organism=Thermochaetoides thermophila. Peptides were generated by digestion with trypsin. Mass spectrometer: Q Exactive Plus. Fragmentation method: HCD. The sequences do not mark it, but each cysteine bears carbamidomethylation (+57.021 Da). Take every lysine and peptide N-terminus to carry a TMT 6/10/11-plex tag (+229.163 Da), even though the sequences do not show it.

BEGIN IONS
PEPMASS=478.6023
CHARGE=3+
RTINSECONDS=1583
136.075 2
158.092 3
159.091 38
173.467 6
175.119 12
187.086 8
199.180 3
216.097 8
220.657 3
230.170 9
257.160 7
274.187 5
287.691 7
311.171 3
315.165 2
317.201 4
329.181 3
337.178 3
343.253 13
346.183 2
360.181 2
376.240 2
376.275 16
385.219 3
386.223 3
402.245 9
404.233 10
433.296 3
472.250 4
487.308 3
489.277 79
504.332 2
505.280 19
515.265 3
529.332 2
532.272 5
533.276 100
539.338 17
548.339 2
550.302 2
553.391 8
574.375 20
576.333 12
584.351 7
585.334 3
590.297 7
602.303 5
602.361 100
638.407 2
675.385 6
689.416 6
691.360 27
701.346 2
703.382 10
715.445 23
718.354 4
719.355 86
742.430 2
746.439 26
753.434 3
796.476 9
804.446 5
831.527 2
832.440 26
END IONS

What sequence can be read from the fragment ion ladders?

The precursor is at m/z 478.6023, its charge is 3+, and its neutral mass is 1432.785 Da.

y ions read from the C-terminal end; the starting point is water plus a proton (19.018):
y1 175.119: +156.101 = R
y2 274.187: +99.068 = V
y3 402.245: +128.058 = Q
y4 489.277: +87.032 = S
y5 602.361: +113.084 = L/I
y6 715.445: +113.084 = L/I
Spacing between the final y ion and MH+: 718.35 = a stretch of undetermined residues

Reading the b ions from the N-terminus, with a proton (1.007) as the start:
b1 317.201: +316.194 = S with the terminal +229.16
b2 404.233: +87.032 = S
b3 533.276: +129.043 = E
b4 719.355: +186.079 = W
b5 832.440: +113.085 = L/I

Peptide match SSEWLLSQVR; calc. mass 1432.788 Da. The steps do not tell L from I, so the letters chosen there are not shown by the ladders.

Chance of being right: 99%
Peak identities: 158.092 = y1-NH3, 159.091 = imm(W), 175.119 = y1, 216.097 = internal-SQ, 230.170 = whole tag, 257.160 = y2-NH3, 274.187 = y2, 311.171 = internal-LSQ-H2O, 315.165 = internal-SQV, 317.201 = b1, 329.181 = internal-LSQ, 376.240 = a2, 385.219 = y3-NH3, 386.223 = b2-H2O, 402.245 = y3, 404.233 = b2, 472.250 = y4-NH3, 489.277 = y4, 505.280 = a3, 515.265 = b3-H2O, 533.276 = b3, 550.302 = y9-H2O 2+, 584.351 = y5-H2O, 585.334 = y5-NH3, 602.361 = y5, 691.360 = a4, 701.346 = b4-H2O, 715.445 = y6, 719.355 = b4, 804.446 = a5, 832.440 = b5